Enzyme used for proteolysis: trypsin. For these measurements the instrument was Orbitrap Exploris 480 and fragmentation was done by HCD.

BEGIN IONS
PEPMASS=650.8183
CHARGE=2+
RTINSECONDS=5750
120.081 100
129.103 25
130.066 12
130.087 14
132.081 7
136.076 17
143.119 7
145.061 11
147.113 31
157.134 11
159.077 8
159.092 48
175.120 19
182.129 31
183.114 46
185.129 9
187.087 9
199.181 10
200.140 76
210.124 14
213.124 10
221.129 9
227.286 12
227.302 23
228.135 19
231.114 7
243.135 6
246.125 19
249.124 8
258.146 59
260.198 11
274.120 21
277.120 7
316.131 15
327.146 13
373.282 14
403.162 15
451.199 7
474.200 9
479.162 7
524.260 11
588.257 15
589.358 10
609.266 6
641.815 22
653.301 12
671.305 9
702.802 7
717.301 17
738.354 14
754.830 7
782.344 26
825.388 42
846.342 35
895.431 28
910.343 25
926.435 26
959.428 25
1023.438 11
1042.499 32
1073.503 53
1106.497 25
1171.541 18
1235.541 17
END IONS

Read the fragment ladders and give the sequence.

A precursor at m/z 650.8183 with charge 2+ means a neutral mass of 1299.622 Da.

y series read C-terminus first; origin at water plus a proton (19.018):
y1 147.113: +128.095 = K
y2 260.198: +113.085 = L/I
y3 373.282: +113.084 = L/I
y5 589.358: +216.076 = tentatively D + T, or E + S, order unknown
y6 738.354: +148.996 = C(+45.99)
y7 825.388: +87.034 = S
y8 926.435: +101.047 = T
y9 1073.503: +147.068 = F
Spacing between the final y ion and MH+: 227.13 = tentatively A + R, or L/I + N, or Q + V, order unknown

That gives [227.13 Da]FTSC[Methylthio][216.076 Da]LLK; these steps do not settle the rest. Read L as L or I.

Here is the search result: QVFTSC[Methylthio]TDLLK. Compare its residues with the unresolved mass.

QV accounts for the 227.13 gap (calc. 227.127).
TD accounts for the 216.076 gap (calc. 216.075).
Calculated mass 1299.620 Da; observed 1299.622 Da.

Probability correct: 99%
Peak annotations: 147.113 y1; 260.198 y2; 373.282 y3; 589.358 y5; 738.354 y6; 825.388 y7; 926.435 y8; 1073.503 y9; 228.135 b2; 129.103 y1-H2O; 130.087 y1-NH3; 210.124 b2-H2O; 910.343 b8-H2O; 1023.438 b9-H2O; 200.140 a2; 641.815 p-H2O++; 479.162 C[Methylthio]TDL internal; 120.081 Imm-F